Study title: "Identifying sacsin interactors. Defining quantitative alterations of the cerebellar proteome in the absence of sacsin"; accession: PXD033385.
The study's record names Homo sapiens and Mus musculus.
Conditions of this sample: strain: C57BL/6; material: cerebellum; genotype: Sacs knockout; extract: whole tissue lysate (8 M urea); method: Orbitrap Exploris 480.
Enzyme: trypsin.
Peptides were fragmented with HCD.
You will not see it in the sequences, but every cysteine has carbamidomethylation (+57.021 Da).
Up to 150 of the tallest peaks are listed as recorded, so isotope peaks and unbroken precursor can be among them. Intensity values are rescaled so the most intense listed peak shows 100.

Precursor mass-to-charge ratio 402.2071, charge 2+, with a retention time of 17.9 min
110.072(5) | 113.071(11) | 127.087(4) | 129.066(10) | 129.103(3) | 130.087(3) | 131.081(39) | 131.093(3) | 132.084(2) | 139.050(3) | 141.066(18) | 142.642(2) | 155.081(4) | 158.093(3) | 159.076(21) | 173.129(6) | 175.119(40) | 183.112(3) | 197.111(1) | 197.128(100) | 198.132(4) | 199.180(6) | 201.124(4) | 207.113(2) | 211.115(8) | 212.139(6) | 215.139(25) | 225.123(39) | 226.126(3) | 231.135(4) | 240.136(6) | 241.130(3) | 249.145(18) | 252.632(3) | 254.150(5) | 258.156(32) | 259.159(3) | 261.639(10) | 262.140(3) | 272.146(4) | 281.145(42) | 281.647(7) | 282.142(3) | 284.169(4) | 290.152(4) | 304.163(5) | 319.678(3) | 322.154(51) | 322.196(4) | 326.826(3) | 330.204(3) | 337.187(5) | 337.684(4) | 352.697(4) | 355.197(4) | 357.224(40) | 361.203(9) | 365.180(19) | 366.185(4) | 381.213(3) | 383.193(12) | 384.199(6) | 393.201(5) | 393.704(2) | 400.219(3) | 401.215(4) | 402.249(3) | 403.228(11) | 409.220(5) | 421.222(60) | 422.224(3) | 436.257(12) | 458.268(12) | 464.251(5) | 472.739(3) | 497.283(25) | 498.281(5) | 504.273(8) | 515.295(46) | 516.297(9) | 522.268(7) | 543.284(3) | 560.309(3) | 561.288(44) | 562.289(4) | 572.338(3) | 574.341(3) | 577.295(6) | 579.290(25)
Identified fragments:
175.12,y1
322.15,y2
421.22,y3
522.27,y4
261.64,y4²⁺
579.29,y5
290.15,y5²⁺
225.12,b2
282.14,b3
383.19,b4
158.09,y1-NH3
258.16,y2-CH4SO
357.22,y3-CH4SO
252.63,y4-H2O²⁺
515.30,y5-CH4SO
561.29,y5-H2O
281.15,y5-H2O²⁺
337.68,y6-H2O²⁺
207.11,b2-H2O
365.18,b4-H2O
464.25,b5-H2O
197.13,a2
254.15,a3
355.20,a4
393.20,parent-H2O²⁺
131.08,GT-CO internal
141.07,GT-H2O internal
159.08,GT internal
173.13,TV-CO internal
183.11,TV-H2O internal
201.12,TV internal
132.08,GT-CO internal 13C
198.13,a2 13C
226.13,b2 13C
259.16,y2-CH4SO 13C
262.14,y4²⁺ 13C
281.65,y5-H2O²⁺ 13C
366.19,b4-H2O 13C
384.20,b4 13C
393.70,parent-H2O²⁺ 13C
422.22,y3 13C
516.30,y5-CH4SO 13C
562.29,y5-H2O 13C
Ranked matches:
1. (-18.01)-ELGTVM(+15.99)R - 55%